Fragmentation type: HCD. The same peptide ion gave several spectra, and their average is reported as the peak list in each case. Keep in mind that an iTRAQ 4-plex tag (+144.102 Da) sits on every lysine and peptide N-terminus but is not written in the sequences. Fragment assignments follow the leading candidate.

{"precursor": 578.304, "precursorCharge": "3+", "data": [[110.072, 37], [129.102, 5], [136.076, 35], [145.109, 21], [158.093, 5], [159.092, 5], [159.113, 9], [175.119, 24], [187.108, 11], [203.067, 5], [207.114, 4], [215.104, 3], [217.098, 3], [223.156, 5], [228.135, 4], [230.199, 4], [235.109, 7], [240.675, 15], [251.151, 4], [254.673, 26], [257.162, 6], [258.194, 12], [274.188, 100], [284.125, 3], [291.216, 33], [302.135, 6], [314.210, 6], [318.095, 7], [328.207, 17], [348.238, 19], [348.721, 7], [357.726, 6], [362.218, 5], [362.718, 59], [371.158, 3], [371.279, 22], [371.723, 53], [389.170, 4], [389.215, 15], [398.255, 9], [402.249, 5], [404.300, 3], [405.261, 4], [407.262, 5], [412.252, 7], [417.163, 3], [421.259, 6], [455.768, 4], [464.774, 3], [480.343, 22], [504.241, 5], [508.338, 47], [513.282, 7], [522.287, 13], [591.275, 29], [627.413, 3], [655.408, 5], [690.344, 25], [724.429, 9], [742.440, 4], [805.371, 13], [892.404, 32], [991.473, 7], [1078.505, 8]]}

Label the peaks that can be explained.
y1 +R at 175.12, y2 +V at 274.19, y3 +D at 389.22, y4 +D at 504.24, y5 +S at 591.28, y6 +V at 690.34, y7 +D at 805.37, y8 +S at 892.40, y9 +V at 991.47, y10 +S at 1078.51, b1 +L at 258.19, b2 +L at 371.28, b3 +H at 508.34, b3^2 at 254.67, b4 +F at 655.41, b4^2 at 328.21, b5 +S at 742.44, b5^2 at 371.72, b6^2 +V at 421.26, b7^2 +S at 464.77, b8^2 +D at 522.29, y1-NH3 at 158.09, y2-NH3 at 257.16, b5-H2O at 724.43, b5-H2O^2 at 362.72, b6-H2O^2 at 412.25, b7-H2O^2 at 455.77, b8-H2O^2 at 513.28, a1 at 230.20, a3 at 480.34, a4 at 627.41, SV-CO internal at 159.11, SV internal at 187.11, SD internal at 203.07, FS-CO internal at 207.11, DV internal at 215.10, FS-H2O internal at 217.10, LH-CO internal at 223.16, FS internal at 235.11, LH internal at 251.15, VSD-H2O internal at 284.13, VSD internal at 302.14, SDD internal at 318.10, SVSD internal at 389.17, DVSD internal at 417.16, immonium H at 110.07, tag ion at 145.11

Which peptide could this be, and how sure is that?
LLHFSVSDVSDDVR, very high